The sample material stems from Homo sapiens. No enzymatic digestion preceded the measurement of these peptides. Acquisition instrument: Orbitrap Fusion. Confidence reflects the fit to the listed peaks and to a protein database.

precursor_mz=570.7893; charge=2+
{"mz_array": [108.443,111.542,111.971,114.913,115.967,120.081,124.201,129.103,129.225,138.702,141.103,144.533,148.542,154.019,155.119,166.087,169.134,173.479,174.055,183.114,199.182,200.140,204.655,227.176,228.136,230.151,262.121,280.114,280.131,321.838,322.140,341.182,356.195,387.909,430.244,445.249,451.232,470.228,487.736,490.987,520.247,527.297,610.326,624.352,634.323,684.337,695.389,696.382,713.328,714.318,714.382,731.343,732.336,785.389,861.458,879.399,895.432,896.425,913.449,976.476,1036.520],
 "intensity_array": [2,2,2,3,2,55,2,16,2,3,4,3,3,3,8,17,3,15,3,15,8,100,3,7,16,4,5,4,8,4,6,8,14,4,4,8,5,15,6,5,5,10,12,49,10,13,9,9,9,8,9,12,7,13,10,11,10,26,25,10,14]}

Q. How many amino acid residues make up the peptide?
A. 9 residues long.

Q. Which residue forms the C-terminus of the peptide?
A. F, phenylalanine.

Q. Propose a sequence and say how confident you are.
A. NLQTKEFNF
Confidence: firm

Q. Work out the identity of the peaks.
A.
120.081 F immonium
166.087 y1
200.140 a2
228.136 b2
230.151 TK internal
262.121 y2-H2O
280.131 y2
356.195 b3
684.337 y5
714.382 b6
785.389 y6
861.458 b7
895.432 y7-H2O
896.425 y7-NH3
913.449 y7

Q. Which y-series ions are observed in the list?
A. y1, y2, y5, y6 and y7.

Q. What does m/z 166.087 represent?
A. That's y1 at m/z 166.087, in other words the last residue (F), charge 1+.

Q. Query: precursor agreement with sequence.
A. The theoretical value, m/z 570.7878, yields a relative error of +2.6 ppm.

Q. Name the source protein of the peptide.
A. Importin subunit alpha-4 (KPNA3, O00505), residues 513 to 521.